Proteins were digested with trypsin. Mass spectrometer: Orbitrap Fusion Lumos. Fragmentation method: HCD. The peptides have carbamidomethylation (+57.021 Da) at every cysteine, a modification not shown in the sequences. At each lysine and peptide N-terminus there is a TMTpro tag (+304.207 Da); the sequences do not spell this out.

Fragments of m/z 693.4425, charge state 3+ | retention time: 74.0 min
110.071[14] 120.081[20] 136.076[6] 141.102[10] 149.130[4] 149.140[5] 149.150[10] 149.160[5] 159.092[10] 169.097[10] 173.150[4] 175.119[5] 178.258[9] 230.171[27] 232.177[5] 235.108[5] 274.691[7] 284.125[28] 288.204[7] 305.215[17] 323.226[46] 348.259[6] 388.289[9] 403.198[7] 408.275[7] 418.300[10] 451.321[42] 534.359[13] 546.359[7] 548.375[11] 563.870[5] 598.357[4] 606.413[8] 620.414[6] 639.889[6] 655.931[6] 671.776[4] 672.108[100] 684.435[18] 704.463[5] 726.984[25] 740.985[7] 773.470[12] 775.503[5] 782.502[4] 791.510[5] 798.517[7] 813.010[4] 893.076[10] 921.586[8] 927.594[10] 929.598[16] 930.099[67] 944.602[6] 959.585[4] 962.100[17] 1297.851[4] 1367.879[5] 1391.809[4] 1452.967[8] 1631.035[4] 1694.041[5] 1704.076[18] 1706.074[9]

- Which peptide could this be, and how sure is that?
  LQLRPTLIAGIM(ox)K
How sure: 99%

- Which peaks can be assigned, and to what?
  305.215 is intact tag; 408.275 is b4^2; 418.300 is b1; 451.321 is y1; 534.359 is y2-CH4SO; 546.359 is b2; 563.870 is b7^2; 598.357 is y2; 620.414 is b8^2; 655.931 is b9^2; 672.108 is prec-CH4SO^3; 684.435 is b10^2; 704.463 is y4-CH4SO; 740.985 is b11^2; 775.503 is y5-CH4SO; 798.517 is b4-NH3; 1367.879 is b10

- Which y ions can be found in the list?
  y1 and y2.

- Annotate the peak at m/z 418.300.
  m/z 418.300 is assigned as b1, that is, the first residue (L), charge 1+.

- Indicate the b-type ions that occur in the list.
  b1, b2, b4, b7, b8, b9, b10 and b11.